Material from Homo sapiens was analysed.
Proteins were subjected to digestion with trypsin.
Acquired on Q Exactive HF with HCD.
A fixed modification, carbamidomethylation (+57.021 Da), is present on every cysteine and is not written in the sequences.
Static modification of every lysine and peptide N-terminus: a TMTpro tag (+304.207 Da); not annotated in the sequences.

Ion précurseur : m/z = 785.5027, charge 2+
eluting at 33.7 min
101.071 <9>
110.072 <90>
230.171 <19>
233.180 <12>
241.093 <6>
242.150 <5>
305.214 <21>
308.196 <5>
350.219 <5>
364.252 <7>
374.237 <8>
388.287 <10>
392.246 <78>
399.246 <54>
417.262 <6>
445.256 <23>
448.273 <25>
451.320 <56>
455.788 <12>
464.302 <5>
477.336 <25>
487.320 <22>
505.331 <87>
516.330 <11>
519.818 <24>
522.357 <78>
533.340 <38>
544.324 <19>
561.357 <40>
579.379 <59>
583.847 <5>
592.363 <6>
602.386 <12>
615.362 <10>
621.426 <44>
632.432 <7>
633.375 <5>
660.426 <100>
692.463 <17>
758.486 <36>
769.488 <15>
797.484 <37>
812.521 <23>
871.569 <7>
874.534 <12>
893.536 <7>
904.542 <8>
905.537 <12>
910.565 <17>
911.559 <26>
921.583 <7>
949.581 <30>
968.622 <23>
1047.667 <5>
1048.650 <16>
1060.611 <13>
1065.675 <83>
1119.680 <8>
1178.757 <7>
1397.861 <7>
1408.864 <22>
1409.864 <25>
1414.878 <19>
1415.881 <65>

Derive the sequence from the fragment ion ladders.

The precursor ion (m/z 785.5027, charge 2+) has a neutral mass of 1568.991 Da.

y fragments, read from the C-terminus, starting with one water and one proton (19.018):
y1 451.320: +432.302 = K(+304.21)
y2 522.357: +71.037 = A
y3 621.426: +99.069 = V
y4 758.486: +137.060 = H
y5 871.569: +113.083 = L/I
y6 968.622: +97.053 = P
y7 1065.675: +97.053 = P
y8 1178.757: +113.082 = L/I
Final y -> MH+: 391.24 = S with the terminal +304.21

In the b series, reading runs from the N-terminus and begins at a proton (1.007):
b1 392.246: +391.239 = S with the terminal +304.21
b2 505.331: +113.085 = L/I
b3 602.386: +97.055 = P
b5 812.521: +210.135 = a gap that may be L/I + P (this step gives no order)
b6 949.581: +137.060 = H
b7 1048.650: +99.069 = V
b8 1119.680: +71.030 = A
How far from the last b ion to MH+ minus water? 432.31 = K(+304.21)

With a calculated mass of 1568.990 Da, SLPPLHVAK is the matched peptide. Telling L from I takes more than these masses.

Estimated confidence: almost certain, 99%
Labelled peaks: 110.072 [immonium H], 305.214 [intact tag], 308.196 [internal LPP], 350.219 [internal LHV], 364.252 [a1], 392.246 [b1], 445.256 [internal PPLH], 451.320 [y1], 477.336 [a2], 487.320 [b2-H2O], 505.331 [b2], 522.357 [y2], 533.340 [y7^2], 544.324 [internal PPLHV], 602.386 [b3], 615.362 [internal PPLHVA], 621.426 [y3], 758.486 [y4], 812.521 [b5], 871.569 [y5], 921.583 [a6], 949.581 [b6], 968.622 [y6], 1048.650 [b7], 1065.675 [y7], 1119.680 [b8], 1178.757 [y8]